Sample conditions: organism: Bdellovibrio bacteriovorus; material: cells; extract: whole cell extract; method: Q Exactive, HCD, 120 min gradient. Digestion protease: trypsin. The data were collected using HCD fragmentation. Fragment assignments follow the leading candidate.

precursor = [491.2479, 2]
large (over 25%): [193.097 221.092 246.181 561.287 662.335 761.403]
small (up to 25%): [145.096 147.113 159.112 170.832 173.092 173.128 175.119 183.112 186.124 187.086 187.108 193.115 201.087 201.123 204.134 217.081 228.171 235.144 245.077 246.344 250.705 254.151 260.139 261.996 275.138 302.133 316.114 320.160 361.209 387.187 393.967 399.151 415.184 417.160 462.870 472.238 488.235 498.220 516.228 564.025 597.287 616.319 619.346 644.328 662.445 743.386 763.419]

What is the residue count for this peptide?
9 residues in total.

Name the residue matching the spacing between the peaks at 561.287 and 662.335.
The difference is 101.048, which corresponds to threonine (T), residue mass 101.048.

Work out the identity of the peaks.
147.11 [y1 +K] | 246.18 [y2 +V] | 361.21 [y3 +D] | 561.29 [y5 +AE] | 662.34 [y6 +T] | 761.40 [y7 +V] | 221.09 [b2 +GY] | 320.16 [b3 +V] | 228.17 [y2-H2O] | 472.24 [y4-H2O] | 644.33 [y6-H2O] | 743.39 [y7-H2O] | 193.10 [a2] | 145.10 [internal-TA-CO] | 173.09 [internal-TA] | 173.13 [internal-VT-CO] | 183.11 [internal-VT-H2O] | 201.09 [internal-AE] | 201.12 [internal-VT] | 217.08 [internal-ED-CO] | 245.08 [internal-ED] | 302.13 [internal-TAE] | 316.11 [internal-AED] | 415.18 [internal-AEDV] | 417.16 [internal-TAED]

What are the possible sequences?
GYVTAEDVK, 99%